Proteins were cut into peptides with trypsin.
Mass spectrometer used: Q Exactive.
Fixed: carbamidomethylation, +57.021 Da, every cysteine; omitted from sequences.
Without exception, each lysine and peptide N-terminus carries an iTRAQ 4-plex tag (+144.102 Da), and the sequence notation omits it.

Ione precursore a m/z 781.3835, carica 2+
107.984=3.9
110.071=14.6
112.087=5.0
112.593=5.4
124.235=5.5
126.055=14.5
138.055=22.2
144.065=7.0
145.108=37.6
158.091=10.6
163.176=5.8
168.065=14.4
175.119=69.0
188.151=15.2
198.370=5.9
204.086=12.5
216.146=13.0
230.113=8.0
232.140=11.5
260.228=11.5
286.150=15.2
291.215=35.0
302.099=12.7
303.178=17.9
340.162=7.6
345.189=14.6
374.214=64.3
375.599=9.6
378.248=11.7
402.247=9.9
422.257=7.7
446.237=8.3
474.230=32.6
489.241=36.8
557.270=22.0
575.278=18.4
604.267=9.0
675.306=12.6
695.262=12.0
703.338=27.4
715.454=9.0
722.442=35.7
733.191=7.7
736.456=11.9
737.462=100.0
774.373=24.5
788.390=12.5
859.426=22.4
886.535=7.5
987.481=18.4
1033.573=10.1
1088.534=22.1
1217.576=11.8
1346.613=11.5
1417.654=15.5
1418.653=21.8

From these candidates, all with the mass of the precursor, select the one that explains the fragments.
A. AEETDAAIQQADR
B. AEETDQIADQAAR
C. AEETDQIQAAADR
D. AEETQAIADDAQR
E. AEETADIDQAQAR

Option D: AEETQAIADDAQR.

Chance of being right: 99%
Marked peaks: y1 at 175.119, y3 at 374.214, whole tag at 145.108, y4 at 489.241, b3 at 474.230, b5 at 703.338, b6 at 774.373, y8 at 859.426, y10 at 1088.534, b4-H2O at 557.270, b4 at 575.278, y9 at 987.481, y2 at 303.178, y2-NH3 at 286.150, a1 at 188.151, b2 at 345.189, b1 at 216.146, int. ADD at 302.099, y6 at 675.306, y7 at 788.390, y11 at 1217.576, y12 at 1346.613, y1-NH3 at 158.091, y5 at 604.267, a3 at 446.237, int. TQ at 230.113, imm R-NH3 at 112.087